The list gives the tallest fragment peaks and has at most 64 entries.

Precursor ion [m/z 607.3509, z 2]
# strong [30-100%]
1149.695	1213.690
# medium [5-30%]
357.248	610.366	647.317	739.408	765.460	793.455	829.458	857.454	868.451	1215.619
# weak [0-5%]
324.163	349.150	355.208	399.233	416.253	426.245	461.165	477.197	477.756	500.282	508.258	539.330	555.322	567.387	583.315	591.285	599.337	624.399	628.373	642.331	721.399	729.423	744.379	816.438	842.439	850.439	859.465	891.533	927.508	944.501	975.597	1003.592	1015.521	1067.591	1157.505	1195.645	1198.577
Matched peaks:
324.16  b5²⁺
357.25  y3
399.23  b3
477.76  b8²⁺
500.28  b4
567.39  y5
583.32  b5-CH4SO
647.32  b5
744.38  b6
793.46  b7-CH4SO
829.46  a7
857.45  b7
944.50  y8
1003.59  b9-CH4SO
1067.59  b9
1213.69  parent
Sequence: LRETM[+15.9949]PLPLK
Estimated probability: 99%
Formula: C54H96N14O15S
Intensity explained: 59%
Bonds covered: 8 of 9
From protein: Regulator of G-protein signaling 7-binding protein (Rgs7bp, Q8BQP9)
Protein's organism: Mus musculus
Measured neutral mass: 1212.687 Da

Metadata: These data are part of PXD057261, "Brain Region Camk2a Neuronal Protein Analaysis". Organism of origin: Mus musculus. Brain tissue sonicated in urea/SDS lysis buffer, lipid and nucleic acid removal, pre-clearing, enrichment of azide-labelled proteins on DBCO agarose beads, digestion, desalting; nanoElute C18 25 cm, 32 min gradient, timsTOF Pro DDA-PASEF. Recorded for this sample: extract: BONCAT-labelled protein enrichment (DBCO beads). Protein cleavage by trypsin. MS/MS acquired on timsTOF Pro.